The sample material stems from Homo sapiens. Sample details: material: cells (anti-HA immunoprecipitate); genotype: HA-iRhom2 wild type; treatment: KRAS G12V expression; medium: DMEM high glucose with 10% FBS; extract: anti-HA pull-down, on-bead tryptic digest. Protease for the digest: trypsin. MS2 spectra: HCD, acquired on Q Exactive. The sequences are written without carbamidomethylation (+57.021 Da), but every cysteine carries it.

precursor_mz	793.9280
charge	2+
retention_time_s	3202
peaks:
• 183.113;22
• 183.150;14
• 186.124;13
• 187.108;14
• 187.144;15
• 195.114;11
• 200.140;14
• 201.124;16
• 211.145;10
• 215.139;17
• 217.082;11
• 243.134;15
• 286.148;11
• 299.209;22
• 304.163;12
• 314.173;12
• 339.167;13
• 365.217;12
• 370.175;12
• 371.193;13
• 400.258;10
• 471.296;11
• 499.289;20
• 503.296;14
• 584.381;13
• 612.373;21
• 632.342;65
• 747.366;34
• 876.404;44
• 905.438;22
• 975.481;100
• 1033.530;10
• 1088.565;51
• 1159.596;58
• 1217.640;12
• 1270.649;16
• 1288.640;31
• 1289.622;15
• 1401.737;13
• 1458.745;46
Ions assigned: 503.296 -> y4; 632.342 -> y5; 747.366 -> y6; 876.404 -> y7; 975.481 -> y8; 1088.565 -> y9; 1159.596 -> y10; 1288.640 -> y11; 1401.737 -> y12; 1458.745 -> y13; 186.124 -> b2; 299.209 -> b3; 499.289 -> b5; 612.373 -> b6; 286.148 -> y2-NH3; 1270.649 -> y11-H2O; 471.296 -> a5; 584.381 -> a6; 183.113 -> internal-VT-H2O; 201.124 -> internal-VT; 215.139 -> internal-LE-CO; 243.134 -> internal-LE; 314.173 -> internal-LEA; 371.193 -> internal-GLEA
Candidate: KGLEAIVEDEVTQR
Certainty: 0.99
Modifications: none; Chemical formula: C67H115N19O25; Intensity explained: 76%; Cleavages seen: 10 of 13; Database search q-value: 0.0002; Protein's organism: Homo sapiens; Precursor neutral mass: 1585.841 Da